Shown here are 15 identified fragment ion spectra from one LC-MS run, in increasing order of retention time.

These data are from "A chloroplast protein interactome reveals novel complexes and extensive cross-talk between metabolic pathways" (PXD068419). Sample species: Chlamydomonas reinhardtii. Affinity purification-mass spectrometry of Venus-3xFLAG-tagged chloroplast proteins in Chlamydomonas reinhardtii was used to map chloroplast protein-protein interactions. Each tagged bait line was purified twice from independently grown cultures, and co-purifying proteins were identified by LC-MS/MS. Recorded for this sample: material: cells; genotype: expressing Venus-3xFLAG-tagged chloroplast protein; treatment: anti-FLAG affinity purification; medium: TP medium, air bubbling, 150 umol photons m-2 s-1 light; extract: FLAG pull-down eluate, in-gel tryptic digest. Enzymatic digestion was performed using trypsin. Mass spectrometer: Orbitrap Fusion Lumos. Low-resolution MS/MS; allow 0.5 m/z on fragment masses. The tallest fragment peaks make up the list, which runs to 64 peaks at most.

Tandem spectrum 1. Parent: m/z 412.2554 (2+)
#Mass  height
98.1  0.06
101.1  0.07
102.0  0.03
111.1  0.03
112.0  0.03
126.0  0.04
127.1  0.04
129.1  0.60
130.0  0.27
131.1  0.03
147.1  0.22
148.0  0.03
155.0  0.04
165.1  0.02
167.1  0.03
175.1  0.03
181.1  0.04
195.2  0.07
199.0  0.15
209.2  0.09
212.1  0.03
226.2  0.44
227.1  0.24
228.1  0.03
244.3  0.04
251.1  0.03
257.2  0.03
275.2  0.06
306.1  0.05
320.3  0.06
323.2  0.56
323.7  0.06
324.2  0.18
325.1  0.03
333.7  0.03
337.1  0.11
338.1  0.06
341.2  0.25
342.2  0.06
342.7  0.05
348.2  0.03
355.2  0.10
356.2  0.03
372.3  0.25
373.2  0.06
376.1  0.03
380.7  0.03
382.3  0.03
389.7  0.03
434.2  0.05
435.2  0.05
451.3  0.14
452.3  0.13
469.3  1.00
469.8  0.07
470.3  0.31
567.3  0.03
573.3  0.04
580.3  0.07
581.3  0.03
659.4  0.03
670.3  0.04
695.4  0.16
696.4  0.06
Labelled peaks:
* 147.1 = y1 +K
* 275.2 = y2 +K
* 372.3 = y3 +P
* 469.3 = y4 +P
* 695.4 = y6 +PE
* 226.2 = b2 +KP
* 355.2 = b3 +E
* 129.1 = y1-H2O
* 257.2 = y2-H2O
* 451.3 = y4-H2O
* 209.2 = b2-NH3
* 337.1 = b3-H2O
* 434.2 = b4-H2O
* 659.4 = b6-H2O
* 101.1 = a1
* 356.2 = b3 isotope
* 373.2 = y3 isotope
* 696.4 = y6 isotope
Possible sequences:
1. KPEPPKK, 0.99
Formula: C38H66N10O10
Theoretical neutral mass: 822.4963 Da
Backbone bonds with an ion: 6 of 6
Organism: Chlamydomonas reinhardtii
Residues the ladder does not order: none

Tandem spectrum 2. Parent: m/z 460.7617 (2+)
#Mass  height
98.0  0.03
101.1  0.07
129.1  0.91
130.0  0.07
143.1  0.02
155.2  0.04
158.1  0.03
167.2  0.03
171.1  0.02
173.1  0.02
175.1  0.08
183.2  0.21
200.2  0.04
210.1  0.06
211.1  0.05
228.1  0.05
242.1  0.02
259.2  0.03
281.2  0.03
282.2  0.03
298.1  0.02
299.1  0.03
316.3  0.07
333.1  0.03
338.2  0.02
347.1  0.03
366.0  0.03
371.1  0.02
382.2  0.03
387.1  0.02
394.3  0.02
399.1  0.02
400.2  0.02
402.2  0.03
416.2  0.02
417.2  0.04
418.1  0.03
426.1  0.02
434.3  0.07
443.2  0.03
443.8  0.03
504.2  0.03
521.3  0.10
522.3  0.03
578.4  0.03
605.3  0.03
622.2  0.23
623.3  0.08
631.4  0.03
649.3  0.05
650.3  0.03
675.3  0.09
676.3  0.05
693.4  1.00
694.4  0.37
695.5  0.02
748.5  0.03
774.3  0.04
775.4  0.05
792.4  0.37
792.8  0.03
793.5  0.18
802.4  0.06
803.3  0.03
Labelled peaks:
* 175.1 = y1 +R
* 333.1 = y3 +GT
* 434.3 = y4 +T
* 521.3 = y5 +S
* 622.2 = y6 +T
* 693.4 = y7 +A
* 792.4 = y8 +V
* 228.1 = b2 +KV
* 158.1 = y1-NH3
* 417.2 = y4-NH3
* 504.2 = y5-NH3
* 605.3 = y6-NH3
* 675.3 = y7-H2O
* 775.4 = y8-NH3
* 210.1 = b2-H2O
* 281.2 = b3-H2O
* 282.2 = b3-NH3
* 382.2 = b4-H2O
* 101.1 = a1
* 200.2 = a2
* 522.3 = y5 isotope
* 623.3 = y6 isotope
* 694.4 = y7 isotope
Possible sequences:
1. KVATSTGTR, 0.99
Formula: C37H69N13O14
Theoretical neutral mass: 919.5087 Da
Backbone bonds with an ion: 7 of 8
Organism: Chlamydomonas reinhardtii
Residues the ladder does not order: G7-T8

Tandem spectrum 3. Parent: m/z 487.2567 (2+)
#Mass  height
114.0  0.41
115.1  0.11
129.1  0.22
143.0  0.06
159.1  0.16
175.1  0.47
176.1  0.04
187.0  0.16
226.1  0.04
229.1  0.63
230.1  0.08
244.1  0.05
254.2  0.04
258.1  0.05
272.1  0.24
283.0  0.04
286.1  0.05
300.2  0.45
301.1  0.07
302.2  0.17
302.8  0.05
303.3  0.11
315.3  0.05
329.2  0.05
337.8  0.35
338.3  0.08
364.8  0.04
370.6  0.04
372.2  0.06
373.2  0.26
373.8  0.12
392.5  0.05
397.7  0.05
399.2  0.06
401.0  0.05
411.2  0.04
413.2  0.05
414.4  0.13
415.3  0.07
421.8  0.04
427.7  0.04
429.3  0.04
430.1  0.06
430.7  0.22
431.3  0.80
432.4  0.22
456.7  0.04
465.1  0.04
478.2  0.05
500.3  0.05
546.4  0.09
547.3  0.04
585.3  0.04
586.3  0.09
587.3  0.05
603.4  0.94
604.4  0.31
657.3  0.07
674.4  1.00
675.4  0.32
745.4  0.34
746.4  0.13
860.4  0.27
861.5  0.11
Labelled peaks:
* 175.1 = y1 +R
* 431.3 = y3 +KK
* 546.4 = y4 +D
* 603.4 = y5 +G
* 302.2 = y5++
* 674.4 = y6 +A
* 337.8 = y6++
* 745.4 = y7 +A
* 373.2 = y7++
* 860.4 = y8 +D
* 430.7 = y8++
* 114.0 = b1 +[Acetyl]-A
* 229.1 = b2 +D
* 300.2 = b3 +A
* 585.3 = y5-H2O
* 586.3 = y5-NH3
* 657.3 = y6-NH3
* 272.1 = a3
* 478.2 = p-H2O++
* 432.4 = y3 isotope
* 547.3 = y4 isotope
* 587.3 = y5-NH3 isotope
* 604.4 = y5 isotope
* 675.4 = y6 isotope
* 746.4 = y7 isotope
* 861.5 = y8 isotope
Possible sequences:
1. [Acetyl]-ADAAGDKKR, 0.99
Formula: C39H68N14O15
Theoretical neutral mass: 972.4989 Da
Backbone bonds with an ion: 7 of 8
Organism: Chlamydomonas reinhardtii
Residues the ladder does not order: none

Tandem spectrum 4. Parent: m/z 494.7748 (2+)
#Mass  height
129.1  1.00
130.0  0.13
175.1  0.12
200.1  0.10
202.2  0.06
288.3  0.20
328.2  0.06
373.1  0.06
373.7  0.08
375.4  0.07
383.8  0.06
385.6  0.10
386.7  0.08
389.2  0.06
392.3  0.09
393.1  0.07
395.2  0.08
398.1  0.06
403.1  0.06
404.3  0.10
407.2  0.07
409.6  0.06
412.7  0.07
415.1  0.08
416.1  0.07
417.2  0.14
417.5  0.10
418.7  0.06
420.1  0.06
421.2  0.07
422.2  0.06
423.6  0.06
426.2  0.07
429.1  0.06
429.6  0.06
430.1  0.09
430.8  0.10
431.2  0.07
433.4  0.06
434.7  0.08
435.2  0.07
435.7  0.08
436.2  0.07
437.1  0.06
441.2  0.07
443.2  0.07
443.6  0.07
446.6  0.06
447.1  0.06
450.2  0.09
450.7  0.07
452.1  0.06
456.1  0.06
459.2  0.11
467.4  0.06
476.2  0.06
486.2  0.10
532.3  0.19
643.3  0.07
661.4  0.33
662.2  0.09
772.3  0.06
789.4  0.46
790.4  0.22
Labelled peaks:
* 175.1 = y1 +R
* 288.3 = y2 +I
* 417.2 = y3 +E
* 532.3 = y4 +D
* 661.4 = y5 +E
* 789.4 = y6 +K
* 395.2 = y6++
* 459.2 = y7++ +K
* 200.1 = b2 +AK
* 328.2 = b3 +K
* 643.3 = y5-H2O
* 450.2 = y7-H2O++
* 662.2 = y5 isotope
* 790.4 = y6 isotope
Possible sequences:
1. AKKEDEIR, 0.99
Formula: C41H73N13O15
Theoretical neutral mass: 987.5349 Da
Backbone bonds with an ion: 7 of 7
Organism: Chlamydomonas reinhardtii
Residues the ladder does not order: none

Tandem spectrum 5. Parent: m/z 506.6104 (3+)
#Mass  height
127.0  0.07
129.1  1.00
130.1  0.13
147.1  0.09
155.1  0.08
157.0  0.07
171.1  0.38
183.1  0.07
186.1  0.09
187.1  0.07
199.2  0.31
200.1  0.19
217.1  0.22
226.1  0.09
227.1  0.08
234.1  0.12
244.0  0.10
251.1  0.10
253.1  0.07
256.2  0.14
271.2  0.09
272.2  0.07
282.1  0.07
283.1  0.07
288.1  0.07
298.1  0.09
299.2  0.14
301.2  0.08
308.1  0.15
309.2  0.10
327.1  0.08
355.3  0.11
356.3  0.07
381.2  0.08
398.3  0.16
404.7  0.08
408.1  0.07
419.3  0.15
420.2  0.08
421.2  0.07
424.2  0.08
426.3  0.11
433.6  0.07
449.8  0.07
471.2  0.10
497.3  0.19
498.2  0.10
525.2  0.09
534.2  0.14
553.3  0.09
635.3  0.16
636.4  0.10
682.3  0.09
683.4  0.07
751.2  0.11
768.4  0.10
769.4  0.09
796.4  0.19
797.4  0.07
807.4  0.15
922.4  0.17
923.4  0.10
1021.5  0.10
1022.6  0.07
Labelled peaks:
* 147.1 = y1 +K
* 234.1 = y2 +S
* 419.3 = y4 +GK
* 534.2 = y5 +D
* 635.3 = y6 +T
* 251.1 = y7+++ +D
* 807.4 = y8 +G
* 404.7 = y8++
* 922.4 = y9 +D
* 1021.5 = y10 +V
* 299.2 = b3 +AKV
* 398.3 = b4 +V
* 497.3 = b5 +V
* 768.4 = b8 +VDG
* 129.1 = y1-H2O
* 217.1 = y2-NH3
* 183.1 = b2-NH3
* 282.1 = b3-NH3
* 381.2 = b4-NH3
* 271.2 = a3
* 923.4 = y9 isotope
* 1022.6 = y10 isotope
Possible sequences:
1. AKVVVVDGDTDGKSK, 0.99
Formula: C64H112N18O24
Theoretical neutral mass: 1516.8097 Da
Backbone bonds with an ion: 11 of 14
Organism: Chlamydomonas reinhardtii
Residues the ladder does not order: A1-V3, G12-K13

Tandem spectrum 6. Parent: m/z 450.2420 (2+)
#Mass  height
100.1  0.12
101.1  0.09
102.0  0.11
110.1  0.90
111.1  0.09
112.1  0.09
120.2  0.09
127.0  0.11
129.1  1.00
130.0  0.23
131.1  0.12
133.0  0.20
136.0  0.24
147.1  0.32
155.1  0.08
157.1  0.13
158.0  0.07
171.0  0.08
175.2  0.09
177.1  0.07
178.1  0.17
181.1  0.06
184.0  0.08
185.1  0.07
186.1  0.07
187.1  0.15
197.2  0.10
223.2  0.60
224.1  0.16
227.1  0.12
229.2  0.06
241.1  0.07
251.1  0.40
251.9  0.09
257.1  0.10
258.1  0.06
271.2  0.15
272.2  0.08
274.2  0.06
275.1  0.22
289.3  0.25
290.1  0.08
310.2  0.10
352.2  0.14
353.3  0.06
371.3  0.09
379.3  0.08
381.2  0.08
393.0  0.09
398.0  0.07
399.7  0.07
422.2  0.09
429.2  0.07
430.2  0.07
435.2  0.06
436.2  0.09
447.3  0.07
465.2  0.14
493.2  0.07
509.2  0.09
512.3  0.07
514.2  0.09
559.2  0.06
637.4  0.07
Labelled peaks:
* 147.1 = y1 +Q
* 275.1 = y2 +K
* 435.2 = y3 +C[Carbamidomethyl]
* 251.1 = b2 +HI
* 352.2 = b3 +T
* 465.2 = b4 +L
* 129.1 = y1-H2O
* 257.1 = y2-H2O
* 447.3 = b4-H2O
* 223.2 = a2
Possible sequences:
1. HITLC[Carbamidomethyl]KQ, 0.99
Formula: C38H66N12O11S
Theoretical neutral mass: 898.4695 Da
Backbone bonds with an ion: 5 of 6
Organism: Chlamydomonas reinhardtii
Residues the ladder does not order: H1-I2

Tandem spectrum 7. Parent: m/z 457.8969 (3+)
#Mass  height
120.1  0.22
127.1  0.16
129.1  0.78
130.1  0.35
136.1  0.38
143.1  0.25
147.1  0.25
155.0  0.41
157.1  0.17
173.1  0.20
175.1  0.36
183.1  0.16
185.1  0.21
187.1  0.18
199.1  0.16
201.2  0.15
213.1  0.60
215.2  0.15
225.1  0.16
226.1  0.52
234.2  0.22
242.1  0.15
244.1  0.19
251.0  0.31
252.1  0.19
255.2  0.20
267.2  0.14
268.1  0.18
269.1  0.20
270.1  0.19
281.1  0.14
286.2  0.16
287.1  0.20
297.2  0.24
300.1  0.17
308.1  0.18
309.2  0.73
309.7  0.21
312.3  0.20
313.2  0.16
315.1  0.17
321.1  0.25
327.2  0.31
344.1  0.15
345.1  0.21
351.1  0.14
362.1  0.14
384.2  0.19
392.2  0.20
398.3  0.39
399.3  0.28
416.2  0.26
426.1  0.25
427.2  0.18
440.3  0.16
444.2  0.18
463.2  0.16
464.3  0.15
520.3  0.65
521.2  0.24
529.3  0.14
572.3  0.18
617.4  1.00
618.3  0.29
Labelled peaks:
* 147.1 = y1 +K
* 234.2 = y2 +S
* 321.1 = y3 +S
* 392.2 = y4 +A
* 463.2 = y5 +A
* 520.3 = y6 +G
* 617.4 = y7 +P
* 309.2 = y7++
* 201.2 = b2 +EA
* 345.1 = b4 +SG
* 444.2 = b5 +V
* 129.1 = y1-H2O
* 183.1 = b2-H2O
* 327.2 = b4-H2O
* 426.1 = b5-H2O
* 416.2 = y9++ or a5
* 521.2 = y6 isotope
* 618.3 = y7 isotope
Possible sequences:
1. EASGVPDVPGAASSK, 0.99
Formula: C57H94N16O23
Theoretical neutral mass: 1370.6678 Da
Backbone bonds with an ion: 10 of 14
Residues the ladder does not order: E1-A2, S3-G4, P6-V8

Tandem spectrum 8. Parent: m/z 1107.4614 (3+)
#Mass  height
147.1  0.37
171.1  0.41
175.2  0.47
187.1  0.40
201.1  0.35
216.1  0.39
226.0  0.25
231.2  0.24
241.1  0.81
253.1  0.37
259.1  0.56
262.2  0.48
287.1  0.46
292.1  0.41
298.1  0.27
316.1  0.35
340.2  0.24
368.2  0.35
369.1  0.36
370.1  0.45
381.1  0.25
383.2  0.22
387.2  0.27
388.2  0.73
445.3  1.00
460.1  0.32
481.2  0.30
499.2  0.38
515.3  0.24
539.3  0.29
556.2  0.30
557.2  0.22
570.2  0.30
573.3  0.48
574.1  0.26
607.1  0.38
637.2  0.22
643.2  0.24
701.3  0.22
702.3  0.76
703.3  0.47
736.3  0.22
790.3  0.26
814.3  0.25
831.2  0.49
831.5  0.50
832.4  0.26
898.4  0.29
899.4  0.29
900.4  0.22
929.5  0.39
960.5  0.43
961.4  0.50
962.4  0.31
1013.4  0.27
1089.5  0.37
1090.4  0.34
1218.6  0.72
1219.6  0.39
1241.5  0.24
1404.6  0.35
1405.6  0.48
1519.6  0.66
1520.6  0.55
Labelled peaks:
* 175.2 = y1 +R
* 388.2 = y4 +GGV
* 445.3 = y5 +G
* 573.3 = y6 +Q
* 702.3 = y7 +E
* 831.5 = y8 +E
* 960.5 = y9 +E
* 1089.5 = y10 +E
* 1218.6 = y11 +E
* 1404.6 = y13 +GE
* 1519.6 = y14 +D
* 216.1 = b3 +SGA
* 515.3 = b6 +VAE
* 701.3 = b8 +GE
* 929.5 = b10 +VE
* 556.2 = y6-NH3
* 814.3 = y8-NH3
* 368.2 = b5-H2O
* 832.4 = y8 isotope
* 1219.6 = y11 isotope
* 1520.6 = y14 isotope
Possible sequences:
1. SGAVAEGEVEAGEEEEEVDGEEEEEEQGGGVR, 0.90
Formula: C131H202N36O65
Theoretical neutral mass: 3319.3608 Da
Backbone bonds with an ion: 15 of 31
Organism: Chlamydomonas reinhardtii
Residues the ladder does not order: S1-A3, V4-E6, G7-E8, V9-E10, A11-V18, G20-E21, G29-V31

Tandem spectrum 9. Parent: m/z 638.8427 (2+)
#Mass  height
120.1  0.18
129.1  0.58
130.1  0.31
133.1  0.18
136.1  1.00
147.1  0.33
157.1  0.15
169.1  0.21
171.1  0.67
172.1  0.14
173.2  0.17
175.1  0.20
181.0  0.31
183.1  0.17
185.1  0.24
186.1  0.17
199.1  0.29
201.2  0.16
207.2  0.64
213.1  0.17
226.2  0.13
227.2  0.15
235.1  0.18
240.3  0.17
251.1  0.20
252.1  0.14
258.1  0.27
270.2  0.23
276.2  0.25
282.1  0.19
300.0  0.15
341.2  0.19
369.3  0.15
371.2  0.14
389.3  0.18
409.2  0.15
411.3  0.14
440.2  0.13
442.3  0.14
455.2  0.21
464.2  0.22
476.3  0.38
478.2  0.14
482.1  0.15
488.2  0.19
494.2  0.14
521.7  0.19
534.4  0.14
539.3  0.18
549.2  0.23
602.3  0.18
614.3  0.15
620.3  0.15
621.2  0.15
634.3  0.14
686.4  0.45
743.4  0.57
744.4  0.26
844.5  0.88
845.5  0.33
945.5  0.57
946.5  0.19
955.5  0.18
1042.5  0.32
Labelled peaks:
* 147.1 = y1 +K
* 276.2 = y2 +E
* 389.3 = y3 +L
* 476.3 = y4 +S
* 686.4 = y6 +PL
* 743.4 = y7 +G
* 844.5 = y8 +T
* 945.5 = y9 +T
* 1042.5 = y10 +P
* 235.1 = b2 +YA
* 534.4 = b5 +PTT
* 129.1 = y1-H2O
* 258.1 = y2-H2O
* 207.2 = a2
* 744.4 = y7 isotope
* 845.5 = y8 isotope
* 946.5 = y9 isotope
Possible sequences:
1. YAPTTGPLSLEK, 0.99
Formula: C58H93N13O19
Theoretical neutral mass: 1275.6711 Da
Backbone bonds with an ion: 9 of 11
Residues the ladder does not order: Y1-A2, P7-L8

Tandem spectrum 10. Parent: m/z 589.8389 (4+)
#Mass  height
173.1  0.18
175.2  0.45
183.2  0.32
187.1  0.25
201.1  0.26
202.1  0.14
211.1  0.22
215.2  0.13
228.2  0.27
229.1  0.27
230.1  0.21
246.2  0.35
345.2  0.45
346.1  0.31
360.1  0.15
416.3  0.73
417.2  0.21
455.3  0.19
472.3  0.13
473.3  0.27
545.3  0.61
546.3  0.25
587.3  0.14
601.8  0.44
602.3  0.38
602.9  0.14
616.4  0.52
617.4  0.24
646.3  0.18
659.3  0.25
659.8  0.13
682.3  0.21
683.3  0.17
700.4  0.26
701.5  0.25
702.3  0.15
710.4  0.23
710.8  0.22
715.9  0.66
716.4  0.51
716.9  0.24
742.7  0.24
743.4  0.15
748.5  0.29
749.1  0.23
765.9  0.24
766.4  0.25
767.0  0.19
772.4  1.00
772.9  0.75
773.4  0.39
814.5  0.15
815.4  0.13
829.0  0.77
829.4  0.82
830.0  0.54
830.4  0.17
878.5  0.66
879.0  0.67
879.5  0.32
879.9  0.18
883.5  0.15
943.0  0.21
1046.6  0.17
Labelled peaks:
* 175.2 = y1 +R
* 246.2 = y2 +A
* 345.2 = y3 +V
* 173.1 = y3++
* 416.3 = y4 +A
* 545.3 = y5 +E
* 616.4 = y6 +A
* 883.5 = y9 +GPL
* 1046.6 = y10 +Y
* 601.8 = y11++ +R
* 659.3 = y12++ +D
* 715.9 = y13++ +L
* 772.4 = y14++ +L
* 829.4 = y15++ +I
* 879.0 = y16++ +V
* 710.8 = y20+++
* 228.2 = b2 +IN
* 473.3 = b5 +SGT
* 700.4 = b7 +KV
* 765.9 = b14++
* 814.5 = b15++ +P
* 211.1 = b2-NH3
* 455.3 = b5-H2O
* 682.3 = b7-H2O
* 417.2 = y4 isotope
* 546.3 = y5 isotope
* 617.4 = y6 isotope
Possible sequences:
1. INSGTKVILLDRYGPLAEAVAR, 0.99
Formula: C105H178N30O31
Theoretical neutral mass: 2355.3274 Da
Backbone bonds with an ion: 18 of 21
Residues the ladder does not order: I1-N2, S3-T5

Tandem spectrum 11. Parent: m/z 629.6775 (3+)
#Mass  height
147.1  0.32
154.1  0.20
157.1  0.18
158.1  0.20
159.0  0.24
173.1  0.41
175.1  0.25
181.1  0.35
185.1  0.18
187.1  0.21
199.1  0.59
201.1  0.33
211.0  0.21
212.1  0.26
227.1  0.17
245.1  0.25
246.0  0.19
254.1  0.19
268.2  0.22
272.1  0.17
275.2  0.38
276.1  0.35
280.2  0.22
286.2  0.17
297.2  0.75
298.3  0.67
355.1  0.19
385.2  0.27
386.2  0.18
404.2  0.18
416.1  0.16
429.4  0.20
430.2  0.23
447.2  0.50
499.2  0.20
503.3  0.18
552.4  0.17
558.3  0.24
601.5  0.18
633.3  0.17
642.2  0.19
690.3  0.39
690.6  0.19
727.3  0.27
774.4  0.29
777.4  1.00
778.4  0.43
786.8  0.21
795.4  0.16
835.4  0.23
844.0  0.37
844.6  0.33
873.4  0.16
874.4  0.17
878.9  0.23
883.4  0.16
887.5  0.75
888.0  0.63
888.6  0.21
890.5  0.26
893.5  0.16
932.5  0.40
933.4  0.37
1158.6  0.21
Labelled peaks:
* 147.1 = y1 +K
* 275.2 = y3 +GA
* 404.2 = y4 +E
* 503.3 = y5 +V
* 774.4 = y8 +SAL
* 873.4 = y9 +V
* 416.1 = y12+++ +RES
* 786.8 = y15++ +DVL
* 844.0 = y16++ +N
* 887.5 = y17++ +S
* 201.1 = b2 +IS
* 430.2 = b4 +ND
* 642.2 = b6 +VL
* 297.2 = b3-H2O
* 173.1 = a2
Possible sequences:
1. ISNDVLRESVSALVEGAK, 0.99
Formula: C80H139N23O29
Theoretical neutral mass: 1886.0109 Da
Backbone bonds with an ion: 11 of 17
Residues the ladder does not order: V5-L6, R7-S9, S11-L13, G16-A17

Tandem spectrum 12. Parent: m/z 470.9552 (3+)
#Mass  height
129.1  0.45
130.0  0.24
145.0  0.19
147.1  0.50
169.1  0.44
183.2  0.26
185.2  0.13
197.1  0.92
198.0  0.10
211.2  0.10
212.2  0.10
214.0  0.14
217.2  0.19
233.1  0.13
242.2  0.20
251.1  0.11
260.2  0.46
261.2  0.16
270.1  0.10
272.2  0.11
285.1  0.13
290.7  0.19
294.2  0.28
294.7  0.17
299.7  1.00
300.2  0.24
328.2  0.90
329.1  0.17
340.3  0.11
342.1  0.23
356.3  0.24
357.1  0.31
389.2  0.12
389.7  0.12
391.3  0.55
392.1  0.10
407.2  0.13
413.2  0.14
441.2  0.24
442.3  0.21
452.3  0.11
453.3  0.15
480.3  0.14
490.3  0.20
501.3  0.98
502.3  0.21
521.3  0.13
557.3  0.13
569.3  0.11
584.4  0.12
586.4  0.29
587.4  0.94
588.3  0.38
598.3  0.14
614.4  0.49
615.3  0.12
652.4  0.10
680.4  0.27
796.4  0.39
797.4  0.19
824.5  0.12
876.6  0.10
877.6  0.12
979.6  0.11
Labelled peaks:
* 147.1 = y1 +K
* 260.2 = y2 +L
* 391.3 = y3 +M
* 490.3 = y4 +V
* 587.4 = y5 +P
* 294.2 = y5++
* 145.0 = b2 +GS
* 501.3 = b5 +SIR
* 251.1 = b5++
* 614.4 = b6 +I
* 824.5 = b8 +PL
* 413.2 = b8++
* 129.1 = y1-H2O
* 242.2 = y2-H2O
* 569.3 = y5-H2O
* 214.0 = b3-H2O
* 356.3 = b7++ or y9+++
* 452.3 = b9-H2O++ or y12+++
* 392.1 = y3 isotope
* 502.3 = b5 isotope
* 588.3 = y5 isotope
* 615.3 = b6 isotope
Possible sequences:
1. GSSIRIPLPVMLK, 0.99
Formula: C64H115N17O16S
Theoretical neutral mass: 1409.8428 Da
Backbone bonds with an ion: 8 of 12
Residues the ladder does not order: G1-S2, S3-R5, P7-L8

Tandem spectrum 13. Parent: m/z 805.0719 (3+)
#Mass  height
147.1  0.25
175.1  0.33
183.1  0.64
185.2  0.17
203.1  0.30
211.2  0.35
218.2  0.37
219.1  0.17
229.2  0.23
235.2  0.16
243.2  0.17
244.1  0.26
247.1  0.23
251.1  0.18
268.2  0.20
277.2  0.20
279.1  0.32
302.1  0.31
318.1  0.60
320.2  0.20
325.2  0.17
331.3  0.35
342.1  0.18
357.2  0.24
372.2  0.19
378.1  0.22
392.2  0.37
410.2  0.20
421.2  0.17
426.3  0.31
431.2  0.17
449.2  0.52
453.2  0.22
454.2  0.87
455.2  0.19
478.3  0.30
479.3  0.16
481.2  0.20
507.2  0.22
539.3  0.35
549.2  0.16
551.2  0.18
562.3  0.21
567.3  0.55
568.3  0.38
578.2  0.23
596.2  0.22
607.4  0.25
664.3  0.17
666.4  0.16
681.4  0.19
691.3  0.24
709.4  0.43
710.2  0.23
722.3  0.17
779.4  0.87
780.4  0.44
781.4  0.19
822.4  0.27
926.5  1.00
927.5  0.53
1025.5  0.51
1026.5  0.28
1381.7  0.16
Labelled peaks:
* 147.1 = y1 +K
* 218.2 = y2 +A
* 331.3 = y3 +L
* 478.3 = y4 +F
* 607.4 = y5 +E
* 722.3 = y6 +D
* 779.4 = y7 +G
* 926.5 = y8 +F
* 1025.5 = y9 +V
* 1381.7 = y13
* 203.1 = b2 +AM
* 318.1 = b3 +D
* 481.2 = b4 +Y
* 709.4 = b6 +VE
* 822.4 = b7 +L
* 185.2 = b2-H2O
* 562.3 = b5-H2O
* 175.1 = a2
* 453.2 = a4
* 691.3 = y13++ or b6-H2O
* 710.2 = b6 isotope
* 780.4 = y7 isotope
* 927.5 = y8 isotope
* 1026.5 = y9 isotope
Possible sequences:
1. AMDYVELPIGGEIVFGDEFLAK, 0.99
Formula: C112H169N23O34S
Theoretical neutral mass: 2412.1923 Da
Backbone bonds with an ion: 15 of 21
Organism: Chlamydomonas reinhardtii
Residues the ladder does not order: A1-M2, V5-E6, P8-I9, G10-I13

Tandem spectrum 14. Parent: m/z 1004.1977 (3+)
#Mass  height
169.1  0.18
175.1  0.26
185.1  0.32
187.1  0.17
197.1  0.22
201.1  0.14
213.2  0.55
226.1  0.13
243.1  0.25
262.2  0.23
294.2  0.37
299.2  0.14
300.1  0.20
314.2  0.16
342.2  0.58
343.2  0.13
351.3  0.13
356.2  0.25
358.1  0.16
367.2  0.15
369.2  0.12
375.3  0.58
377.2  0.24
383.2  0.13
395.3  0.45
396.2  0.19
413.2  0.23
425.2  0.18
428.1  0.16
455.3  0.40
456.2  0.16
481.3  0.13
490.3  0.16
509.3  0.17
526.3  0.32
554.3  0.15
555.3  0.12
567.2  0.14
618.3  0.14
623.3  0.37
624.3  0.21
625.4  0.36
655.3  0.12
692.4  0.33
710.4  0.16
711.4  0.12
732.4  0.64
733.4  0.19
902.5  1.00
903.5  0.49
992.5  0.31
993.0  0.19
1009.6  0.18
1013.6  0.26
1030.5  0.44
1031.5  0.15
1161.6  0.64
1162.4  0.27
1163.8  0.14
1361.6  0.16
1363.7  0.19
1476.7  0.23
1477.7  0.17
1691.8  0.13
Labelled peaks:
* 175.1 = y1 +R
* 262.2 = y2 +S
* 375.3 = y3 +I
* 490.3 = y4 +D
* 618.3 = y5 +Q
* 732.4 = y6 +N
* 902.5 = y8 +GI
* 1030.5 = y9 +Q
* 1161.6 = y10 +M
* 1361.6 = y12 +SL
* 1476.7 = y13 +D
* 992.5 = y18++
* 213.2 = b2 +VL
* 342.2 = b3 +E
* 455.3 = b4 +L
* 554.3 = b5 +V
* 625.4 = b6 +A
* 1013.6 = y9-NH3
* 1009.6 = b10-H2O
* 185.1 = a2
* 314.2 = a3
* 526.3 = a5
* 456.2 = b4 isotope
* 733.4 = y6 isotope
* 903.5 = y8 isotope
* 1031.5 = y9 isotope
* 1477.7 = y13 isotope
Possible sequences:
1. VLELVAETTAPPVTLDSLMQGINQDISR, 0.99
Formula: C130H220N34O45S
Theoretical neutral mass: 3009.5693 Da
Backbone bonds with an ion: 17 of 27
Organism: Chlamydomonas reinhardtii
Residues the ladder does not order: V1-L2, E7-A10, P11-L15, S17-L18, G21-I22

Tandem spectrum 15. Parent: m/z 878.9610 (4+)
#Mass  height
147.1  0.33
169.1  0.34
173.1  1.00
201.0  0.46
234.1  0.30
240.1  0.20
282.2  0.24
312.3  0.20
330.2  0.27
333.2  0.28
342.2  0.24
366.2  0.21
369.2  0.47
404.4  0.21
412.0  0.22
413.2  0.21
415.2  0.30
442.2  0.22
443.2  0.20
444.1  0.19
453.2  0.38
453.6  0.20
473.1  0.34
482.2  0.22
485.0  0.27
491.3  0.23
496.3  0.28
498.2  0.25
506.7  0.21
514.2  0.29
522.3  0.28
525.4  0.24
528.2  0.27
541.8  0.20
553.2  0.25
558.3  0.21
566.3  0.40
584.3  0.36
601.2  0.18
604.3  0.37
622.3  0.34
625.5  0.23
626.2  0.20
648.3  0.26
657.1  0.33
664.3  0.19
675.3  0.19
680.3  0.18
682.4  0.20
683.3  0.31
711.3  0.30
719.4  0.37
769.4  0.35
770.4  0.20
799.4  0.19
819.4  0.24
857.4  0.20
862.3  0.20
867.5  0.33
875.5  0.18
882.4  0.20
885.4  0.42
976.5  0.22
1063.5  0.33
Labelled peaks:
* 147.1 = y1 +K
* 234.1 = y2 +S
* 333.2 = y3 +V
* 404.4 = y4 +A
* 491.3 = y5 +S
* 604.3 = y6 +L
* 719.4 = y7 +D
* 875.5 = y9 +GV
* 976.5 = y10 +T
* 1063.5 = y11 +S
* 201.0 = b2 +TV
* 330.2 = b3 +E
* 514.2 = b5 +LA
* 601.2 = b6 +S
* 769.4 = b8 +PA
* 882.4 = b9 +L
* 496.3 = b5-H2O
* 680.3 = b7-H2O
* 173.1 = a2
* 415.2 = a4
* 770.4 = b8 isotope
Possible sequences:
1. TVELASPALEAAAPAISNTVSDVLESTGVDLSAVSK, 0.90
Formula: C151H254N38O57
Theoretical neutral mass: 3511.8145 Da
Backbone bonds with an ion: 16 of 35
Residues the ladder does not order: T1-V2, L4-A5, P7-A8, E10-E25, G28-V29